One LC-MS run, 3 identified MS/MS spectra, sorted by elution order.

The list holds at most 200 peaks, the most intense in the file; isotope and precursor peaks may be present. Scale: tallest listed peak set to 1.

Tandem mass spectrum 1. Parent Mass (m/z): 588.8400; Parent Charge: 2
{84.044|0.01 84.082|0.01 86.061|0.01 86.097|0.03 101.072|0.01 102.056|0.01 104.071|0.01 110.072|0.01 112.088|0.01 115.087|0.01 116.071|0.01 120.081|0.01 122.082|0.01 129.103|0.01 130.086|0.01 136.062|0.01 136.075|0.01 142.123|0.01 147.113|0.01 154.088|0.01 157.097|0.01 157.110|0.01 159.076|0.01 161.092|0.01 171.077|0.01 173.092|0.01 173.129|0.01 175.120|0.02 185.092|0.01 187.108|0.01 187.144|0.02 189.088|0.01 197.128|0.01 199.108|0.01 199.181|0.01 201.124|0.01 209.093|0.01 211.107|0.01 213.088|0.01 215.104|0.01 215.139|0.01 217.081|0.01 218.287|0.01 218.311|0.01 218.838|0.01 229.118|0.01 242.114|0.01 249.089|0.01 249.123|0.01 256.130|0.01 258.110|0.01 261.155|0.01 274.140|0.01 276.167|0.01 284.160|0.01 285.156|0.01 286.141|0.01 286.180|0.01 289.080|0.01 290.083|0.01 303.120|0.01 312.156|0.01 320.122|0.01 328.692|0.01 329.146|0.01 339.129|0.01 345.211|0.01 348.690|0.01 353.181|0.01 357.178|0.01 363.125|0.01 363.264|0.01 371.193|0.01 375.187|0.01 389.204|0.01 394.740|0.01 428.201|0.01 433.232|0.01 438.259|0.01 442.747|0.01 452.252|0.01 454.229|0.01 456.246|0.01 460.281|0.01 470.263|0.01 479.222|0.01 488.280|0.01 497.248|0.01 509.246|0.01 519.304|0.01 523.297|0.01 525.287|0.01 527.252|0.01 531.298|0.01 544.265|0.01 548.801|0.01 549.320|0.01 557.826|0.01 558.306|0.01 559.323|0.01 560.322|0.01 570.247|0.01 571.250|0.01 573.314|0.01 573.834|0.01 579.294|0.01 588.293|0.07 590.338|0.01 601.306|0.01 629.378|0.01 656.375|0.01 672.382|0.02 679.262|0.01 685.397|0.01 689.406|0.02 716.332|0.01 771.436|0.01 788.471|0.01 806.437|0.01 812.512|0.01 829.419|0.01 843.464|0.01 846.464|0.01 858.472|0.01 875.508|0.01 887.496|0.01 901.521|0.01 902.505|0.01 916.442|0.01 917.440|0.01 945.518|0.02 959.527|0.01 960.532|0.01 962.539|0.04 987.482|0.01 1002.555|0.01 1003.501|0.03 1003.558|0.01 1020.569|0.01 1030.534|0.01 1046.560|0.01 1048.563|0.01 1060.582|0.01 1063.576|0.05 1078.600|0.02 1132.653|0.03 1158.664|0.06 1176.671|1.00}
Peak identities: 86.097: immonium L/I, 112.088: immonium R-NH3, 157.110: y(1)-H2O, 175.120: y(1), 187.144: a(2), 197.128: b(2)-H2O, 215.139: b(2), 276.167: y(2), 284.160: b(3)-H2O, 345.211: y(6)(2+), 371.193: b(4)-H2O, 389.204: b(4), 394.740: y(7)(2+), 438.259: y(8)(2+), 442.747: b(9)-NH3(2+), 470.263: b(5)-H2O, 519.304: y(4), 573.314: y(5)-NH3, 672.382: y(6)-NH3, 689.406: y(6), 788.471: y(7), 858.472: y(8)-NH3, 875.508: y(8), 945.518: y(9)-NH3, 962.539: y(9), 1002.555: b(10), 1003.558: b(10) isotope, 1046.560: y(10)-NH3, 1176.671: precursor
Proposed sequence: ITSSVVASRTR - strong, 90%
Mass error: +2.7 ppm
Matched intensity: 70%
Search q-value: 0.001

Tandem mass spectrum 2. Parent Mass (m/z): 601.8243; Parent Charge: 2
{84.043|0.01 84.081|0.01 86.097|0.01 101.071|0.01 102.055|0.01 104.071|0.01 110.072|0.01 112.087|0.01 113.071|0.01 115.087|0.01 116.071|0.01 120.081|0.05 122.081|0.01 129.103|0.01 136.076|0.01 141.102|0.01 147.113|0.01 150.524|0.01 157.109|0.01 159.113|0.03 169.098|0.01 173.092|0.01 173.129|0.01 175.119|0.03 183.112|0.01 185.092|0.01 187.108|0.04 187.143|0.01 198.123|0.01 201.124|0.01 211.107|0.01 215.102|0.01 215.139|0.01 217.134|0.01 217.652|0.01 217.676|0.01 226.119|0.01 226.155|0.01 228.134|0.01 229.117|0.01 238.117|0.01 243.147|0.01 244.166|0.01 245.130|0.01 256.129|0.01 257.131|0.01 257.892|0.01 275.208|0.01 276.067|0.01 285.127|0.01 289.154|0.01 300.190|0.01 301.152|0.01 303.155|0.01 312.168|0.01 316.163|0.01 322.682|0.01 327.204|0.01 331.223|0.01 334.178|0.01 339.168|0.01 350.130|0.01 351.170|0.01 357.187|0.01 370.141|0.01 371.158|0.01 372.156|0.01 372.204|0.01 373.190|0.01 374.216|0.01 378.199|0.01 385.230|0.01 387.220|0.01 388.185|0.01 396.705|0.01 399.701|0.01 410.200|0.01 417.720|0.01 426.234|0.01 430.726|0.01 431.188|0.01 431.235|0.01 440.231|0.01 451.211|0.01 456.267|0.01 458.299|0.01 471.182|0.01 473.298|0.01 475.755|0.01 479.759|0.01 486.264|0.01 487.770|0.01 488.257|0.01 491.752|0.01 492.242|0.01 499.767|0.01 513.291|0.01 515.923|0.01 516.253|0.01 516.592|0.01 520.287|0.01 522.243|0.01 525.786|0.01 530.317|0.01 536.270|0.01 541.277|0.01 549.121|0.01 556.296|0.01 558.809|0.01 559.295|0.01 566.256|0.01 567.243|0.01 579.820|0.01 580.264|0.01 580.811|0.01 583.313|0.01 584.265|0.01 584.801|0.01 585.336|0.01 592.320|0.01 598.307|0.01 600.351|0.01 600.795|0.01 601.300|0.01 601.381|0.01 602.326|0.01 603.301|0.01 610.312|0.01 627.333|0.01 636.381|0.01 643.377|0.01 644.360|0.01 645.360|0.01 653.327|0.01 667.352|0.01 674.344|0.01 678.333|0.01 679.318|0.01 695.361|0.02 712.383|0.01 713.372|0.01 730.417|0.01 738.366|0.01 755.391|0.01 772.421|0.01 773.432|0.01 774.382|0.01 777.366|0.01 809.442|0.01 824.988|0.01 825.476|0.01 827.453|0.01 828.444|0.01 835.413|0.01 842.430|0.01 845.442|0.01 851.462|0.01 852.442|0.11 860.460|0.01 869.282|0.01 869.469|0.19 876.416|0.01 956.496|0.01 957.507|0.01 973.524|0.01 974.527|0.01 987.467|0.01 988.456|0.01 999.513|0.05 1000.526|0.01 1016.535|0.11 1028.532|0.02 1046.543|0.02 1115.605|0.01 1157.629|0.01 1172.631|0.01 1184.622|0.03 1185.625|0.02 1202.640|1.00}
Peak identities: 84.043: immonium Q-NH3, 101.071: immonium Q, 112.087: immonium R-NH3, 120.081: immonium F, 157.109: y(1)-H2O, 159.113: a(2), 169.098: b(2)-H2O, 175.119: y(1), 187.108: b(2), 316.163: b(3)-H2O, 322.682: y(6)(2+), 331.223: y(2), 334.178: b(3), 373.190: int FPQ, 378.199: y(7)-NH3(2+), 385.230: y(3)-NH3, 431.235: b(4), 456.267: y(4)-NH3, 473.298: y(4), 513.291: y(5)-NH3, 530.317: y(5), 541.277: b(5)-H2O, 559.295: b(5), 627.333: y(6)-NH3, 644.360: y(6), 645.360: y(6) isotope, 755.391: y(7)-NH3, 772.421: y(7), 852.442: y(8)-NH3, 869.469: y(8), 999.513: y(9)-NH3, 1016.535: y(9), 1028.532: b(10), 1115.605: y(10), 1202.640: precursor
Proposed sequence: SVFPQNGAARR - strong, 90%
Mass error: +2.0 ppm
Matched intensity: 81%
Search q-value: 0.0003

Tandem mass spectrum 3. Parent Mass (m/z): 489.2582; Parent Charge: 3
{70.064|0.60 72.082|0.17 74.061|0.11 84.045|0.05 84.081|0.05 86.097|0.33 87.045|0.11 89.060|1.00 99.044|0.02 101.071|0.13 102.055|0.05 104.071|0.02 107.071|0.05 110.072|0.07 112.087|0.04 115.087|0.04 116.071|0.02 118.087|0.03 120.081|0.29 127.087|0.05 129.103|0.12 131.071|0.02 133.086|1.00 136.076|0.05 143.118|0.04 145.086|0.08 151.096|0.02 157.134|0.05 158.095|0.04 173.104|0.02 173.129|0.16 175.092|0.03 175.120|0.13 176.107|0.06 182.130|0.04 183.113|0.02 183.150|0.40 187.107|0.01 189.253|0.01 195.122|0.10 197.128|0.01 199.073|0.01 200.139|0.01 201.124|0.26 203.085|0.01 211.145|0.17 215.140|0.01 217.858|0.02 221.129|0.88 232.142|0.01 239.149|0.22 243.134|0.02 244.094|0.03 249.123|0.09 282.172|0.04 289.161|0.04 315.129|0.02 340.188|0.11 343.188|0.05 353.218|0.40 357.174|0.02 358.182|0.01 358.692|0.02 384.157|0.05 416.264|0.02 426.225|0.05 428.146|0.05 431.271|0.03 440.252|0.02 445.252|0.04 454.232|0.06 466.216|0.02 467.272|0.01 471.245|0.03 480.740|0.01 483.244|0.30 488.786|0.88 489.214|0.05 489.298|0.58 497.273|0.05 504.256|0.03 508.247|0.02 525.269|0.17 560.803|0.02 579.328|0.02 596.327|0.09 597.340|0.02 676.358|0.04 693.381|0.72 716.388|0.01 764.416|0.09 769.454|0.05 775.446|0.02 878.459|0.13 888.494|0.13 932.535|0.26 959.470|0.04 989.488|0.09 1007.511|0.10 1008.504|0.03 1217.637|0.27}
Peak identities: 70.064: immonium P, 74.061: a(1), 84.045: immonium E-H2O, 86.097: immonium L/I, 102.055: immonium E, 110.072: immonium H, 112.087: immonium R-NH3, 120.081: immonium F, 145.086: y(2)(2+), 158.095: y(1)-NH3, 175.120: y(1), 183.150: int PL-CO, 211.145: int PL, 215.140: int LE-CO, 221.129: a(2), 243.134: int LE, 244.094: int EN, 249.123: b(2), 289.161: y(2), 315.129: int ENA, 340.188: int PLE, 426.225: y(3), 454.232: int PLEN, 466.216: y(4)-NH3, 483.244: y(4), 504.256: y(9)(2+), 525.269: int PLENA, 560.803: y(10)(2+), 596.327: y(5), 676.358: y(6)-NH3, 693.381: y(6), 764.416: y(7), 878.459: y(8), 989.488: y(9)-H2O, 1007.511: y(9), 1217.637: y(11)
Proposed sequence: TFPLENAPIGHNR - very strong, 99%
Mass error: +3.7 ppm
Matched intensity: 45%
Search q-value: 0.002

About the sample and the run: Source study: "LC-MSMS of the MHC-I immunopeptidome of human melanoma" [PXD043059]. The sample comes from Homo sapiens. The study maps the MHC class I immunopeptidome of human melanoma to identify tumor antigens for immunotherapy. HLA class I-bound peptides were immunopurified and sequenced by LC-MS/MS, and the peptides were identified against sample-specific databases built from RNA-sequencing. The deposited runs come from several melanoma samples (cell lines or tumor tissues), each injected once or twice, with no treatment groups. No protease digestion was performed before the peptides were measured. Measurements were performed with orbitrap as the instrument.